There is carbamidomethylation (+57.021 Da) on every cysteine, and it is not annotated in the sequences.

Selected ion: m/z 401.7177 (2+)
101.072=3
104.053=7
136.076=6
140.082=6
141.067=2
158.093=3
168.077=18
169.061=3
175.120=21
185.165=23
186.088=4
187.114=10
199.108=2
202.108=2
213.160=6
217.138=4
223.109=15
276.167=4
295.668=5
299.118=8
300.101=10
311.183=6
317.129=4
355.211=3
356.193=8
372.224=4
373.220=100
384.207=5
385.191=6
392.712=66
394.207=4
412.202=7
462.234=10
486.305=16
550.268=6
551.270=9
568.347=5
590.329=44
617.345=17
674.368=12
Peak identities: 175.120: y1 +R; 276.167: y2 +T; 373.220: y3 +P; 486.305: y4 +I; 617.345: y5 +M; 674.368: y6 +G; 186.088: b2 +QG; 317.129: b3 +M; 355.211: y3-H2O; 356.193: y3-NH3; 168.077: b2-H2O; 169.061: b2-NH3; 299.118: b3-H2O; 300.101: b3-NH3; 412.202: b4-H2O; 101.072: a1; 158.093: a2; 392.712: precursor-H2O++; 199.108: int(PT); 104.053: imm. M
First choice: QGMIPTR (prob. 99%)
Modified residues: none; Precursor mass error: +5.2 ppm; Cleavages seen: 6 of 6; Protein match: Sperm-associated microtubule inner protein 10 (Spmip10, Q9D9I1); Species: Mus musculus; Observed mass: 801.421 Da

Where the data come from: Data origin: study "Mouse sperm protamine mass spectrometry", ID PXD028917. Sample source (organism): Mus musculus. Recorded for this sample: material: sperm; extract: acid-extracted protein, gel band of protamine 1 and 2. The protease here was trypsin. For these measurements the instrument was Q Exactive.